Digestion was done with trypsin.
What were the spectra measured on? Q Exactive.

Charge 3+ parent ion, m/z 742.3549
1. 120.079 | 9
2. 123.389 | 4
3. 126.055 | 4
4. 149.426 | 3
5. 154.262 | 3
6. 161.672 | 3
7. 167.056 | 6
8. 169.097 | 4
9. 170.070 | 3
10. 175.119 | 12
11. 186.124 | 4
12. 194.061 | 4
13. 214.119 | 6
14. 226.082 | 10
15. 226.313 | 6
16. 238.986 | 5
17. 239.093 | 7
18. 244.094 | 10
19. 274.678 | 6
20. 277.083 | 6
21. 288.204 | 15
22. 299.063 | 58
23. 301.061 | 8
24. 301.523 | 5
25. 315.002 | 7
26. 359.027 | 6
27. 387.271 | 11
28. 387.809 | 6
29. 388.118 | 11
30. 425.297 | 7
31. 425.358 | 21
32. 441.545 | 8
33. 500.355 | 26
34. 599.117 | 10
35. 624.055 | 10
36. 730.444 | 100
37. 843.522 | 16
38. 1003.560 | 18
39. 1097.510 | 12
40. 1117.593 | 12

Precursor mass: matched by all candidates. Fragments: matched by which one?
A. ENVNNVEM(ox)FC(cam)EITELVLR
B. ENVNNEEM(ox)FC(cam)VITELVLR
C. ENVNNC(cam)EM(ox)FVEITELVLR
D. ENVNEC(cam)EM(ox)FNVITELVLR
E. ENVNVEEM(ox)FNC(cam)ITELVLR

E fits best. Number of matched b and y ions: 7 for A, 7 for B, 7 for C, 7 for D and 9 for E.

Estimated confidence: 99%
Annotation:
| m/z | ion |
|---|---|
| 120.079 | immonium F |
| 175.119 | y1 |
| 186.124 | int. NV-CO |
| 214.119 | int. NV |
| 226.082 | b2-H2O |
| 244.094 | b2 |
| 277.083 | int. EM(ox) |
| 288.204 | y2 |
| 387.271 | y3 |
| 500.355 | y4 |
| 730.444 | y6 |
| 843.522 | y7 |
| 1003.560 | y8 |
| 1117.593 | y9 |